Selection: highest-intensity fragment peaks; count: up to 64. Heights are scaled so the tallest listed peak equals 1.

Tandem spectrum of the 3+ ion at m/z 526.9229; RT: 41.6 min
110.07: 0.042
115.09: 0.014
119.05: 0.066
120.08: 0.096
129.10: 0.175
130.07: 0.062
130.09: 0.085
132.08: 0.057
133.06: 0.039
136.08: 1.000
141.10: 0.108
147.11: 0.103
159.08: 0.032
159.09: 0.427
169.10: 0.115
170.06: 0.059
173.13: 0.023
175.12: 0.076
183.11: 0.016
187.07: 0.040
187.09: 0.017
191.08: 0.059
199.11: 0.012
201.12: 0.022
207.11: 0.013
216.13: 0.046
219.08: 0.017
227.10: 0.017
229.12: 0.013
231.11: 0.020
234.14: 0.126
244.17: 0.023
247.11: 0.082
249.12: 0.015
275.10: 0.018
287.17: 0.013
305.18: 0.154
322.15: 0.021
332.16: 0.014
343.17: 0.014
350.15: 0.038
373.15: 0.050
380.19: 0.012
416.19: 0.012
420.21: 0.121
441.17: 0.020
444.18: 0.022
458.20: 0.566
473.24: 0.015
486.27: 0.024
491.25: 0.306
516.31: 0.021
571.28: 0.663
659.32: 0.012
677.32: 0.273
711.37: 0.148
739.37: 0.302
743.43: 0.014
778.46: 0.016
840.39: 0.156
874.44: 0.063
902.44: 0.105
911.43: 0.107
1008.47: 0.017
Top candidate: REGDLPAYWADASK
P(correct): 99%
Not ruled out: none found
Mass error: -0.3 ppm; Backbone bonds with an ion: 11 of 13; Protein: UDP-glucose 4-epimerase (galE, P09147); Organism: Escherichia coli; Residues whose order the peaks leave open: R1-G3
Peak identities:
129.10	y1-H2O
130.09	y1-NH3
136.08	imm(Y)
141.10	internal-PA-CO
147.11	y1
159.08	internal-AS
159.09	imm(W)
169.10	internal-PA
187.07	internal-EG
201.12	internal-DL-CO
216.13	y2-H2O
229.12	internal-DL
234.14	y2
287.17	y3-H2O
305.18	y3
322.15	internal-YW-CO
332.16	internal-PAY
343.17	b3
350.15	internal-YW
373.15	internal-WAD
420.21	y4
441.17	b4-NH3
444.18	internal-WADA
458.20	b4
473.24	y5-H2O
491.25	y5
571.28	b5
659.32	y6-H2O
677.32	y6
711.37	a7
739.37	b7
840.39	y7
874.44	a8
902.44	b8
911.43	y8
1008.47	y9

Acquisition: The sample was prepared from Escherichia coli. Conditions of this sample: run type: fraction series; material: cells; pool: peptides of all growth temperatures (37°C and 42°C); extract: high pH reversed-phase peptide fraction. Proteolysis: trypsin. Acquisition was done on Q Exactive.